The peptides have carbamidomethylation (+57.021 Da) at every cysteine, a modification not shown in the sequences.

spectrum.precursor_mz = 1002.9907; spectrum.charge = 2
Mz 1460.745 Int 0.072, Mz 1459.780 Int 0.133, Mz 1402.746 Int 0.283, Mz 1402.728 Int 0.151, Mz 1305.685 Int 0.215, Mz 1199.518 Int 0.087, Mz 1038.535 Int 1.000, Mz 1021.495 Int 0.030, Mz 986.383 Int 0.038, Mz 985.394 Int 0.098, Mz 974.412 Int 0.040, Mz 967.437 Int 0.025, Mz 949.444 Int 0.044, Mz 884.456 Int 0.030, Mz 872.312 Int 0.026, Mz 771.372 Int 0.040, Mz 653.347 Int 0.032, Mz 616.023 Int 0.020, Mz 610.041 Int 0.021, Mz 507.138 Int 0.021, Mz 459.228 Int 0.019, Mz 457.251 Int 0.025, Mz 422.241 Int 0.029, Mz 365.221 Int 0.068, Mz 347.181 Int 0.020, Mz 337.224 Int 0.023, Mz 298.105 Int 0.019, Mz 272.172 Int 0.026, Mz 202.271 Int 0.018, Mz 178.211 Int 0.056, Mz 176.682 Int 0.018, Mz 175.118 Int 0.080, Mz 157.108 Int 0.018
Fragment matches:
  157.108 y1-H2O
  175.118 y1
  272.172 y2
  422.241 PGLPG internal
  457.251 y4
  653.347 y13++
  771.372 y7
  884.456 y8
  949.444 b11-H2O
  967.437 b11
  1021.495 y10-NH3
  1038.535 y10
  1305.685 y13
  1402.746 y14
  1459.780 y15
Call: GSTGDQGPPGLPGINAENAPR
Certainty: high
Modified residues: none; Calculated monoisotopic mass: 2003.9661 Da; Mass error: +0.4 ppm; Intensity explained: 71%; Bond coverage: 9 of 20; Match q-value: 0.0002; Source protein: Collagen alpha-1(IV) chain (LOC113501211, A0A7E5WD26); Organism: Trichoplusia ni; Residues the ladder does not order: G1-Q6, P9-L11, P12-G13, N15-E17, N18-A19

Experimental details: Organisms in this study: Spodoptera frugiperda and Trichoplusia ni. Sample details: strain: High Five; material: cells; extract: tryptic peptides, high pH reversed-phase prefractionated; method: MaxQuant Andromeda peak list, HCD FTMS. enzyme=trypsin. The software merged each recognised isotope cluster into one peak at charge 1.